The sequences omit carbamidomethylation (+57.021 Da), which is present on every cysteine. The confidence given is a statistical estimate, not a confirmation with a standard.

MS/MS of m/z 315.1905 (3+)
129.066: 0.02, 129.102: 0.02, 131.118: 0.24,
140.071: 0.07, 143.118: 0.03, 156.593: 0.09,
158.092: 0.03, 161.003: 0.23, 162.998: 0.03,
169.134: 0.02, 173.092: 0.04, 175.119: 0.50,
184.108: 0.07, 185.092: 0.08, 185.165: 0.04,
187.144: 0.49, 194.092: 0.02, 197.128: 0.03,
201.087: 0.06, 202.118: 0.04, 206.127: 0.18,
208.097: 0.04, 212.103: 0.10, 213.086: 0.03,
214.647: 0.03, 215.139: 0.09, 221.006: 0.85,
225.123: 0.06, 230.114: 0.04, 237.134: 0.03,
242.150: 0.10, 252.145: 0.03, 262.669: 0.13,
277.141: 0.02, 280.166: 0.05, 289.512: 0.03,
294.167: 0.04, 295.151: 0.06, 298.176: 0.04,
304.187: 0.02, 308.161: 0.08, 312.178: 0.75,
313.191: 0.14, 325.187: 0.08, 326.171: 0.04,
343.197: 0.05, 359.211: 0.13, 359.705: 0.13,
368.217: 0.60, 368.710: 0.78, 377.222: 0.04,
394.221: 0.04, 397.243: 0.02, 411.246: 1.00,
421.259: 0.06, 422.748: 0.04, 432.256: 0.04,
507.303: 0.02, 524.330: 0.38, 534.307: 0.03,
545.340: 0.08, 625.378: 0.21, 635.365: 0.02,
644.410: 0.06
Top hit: VAEVLKER, probability 90%
Chemical formula: C41H74N12O13
Explained intensity: 9%
Bond coverage: 5 of 7
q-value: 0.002
Order not shown by the fragments: A2-E3, K6-E7
Assignments: {"y1": 175.12, "y3": 432.26, "y4": 545.34, "y5": 644.41, "y7++": 422.75, "y1-NH3": 158.09, "a2": 143.12}

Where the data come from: Experimental condition: organism: Metallosphaera javensis; material: whole cells; treatment: none (host monoculture). Digestion: trypsin. Spectra from Orbitrap Exploris 480, fragmentation method HCD.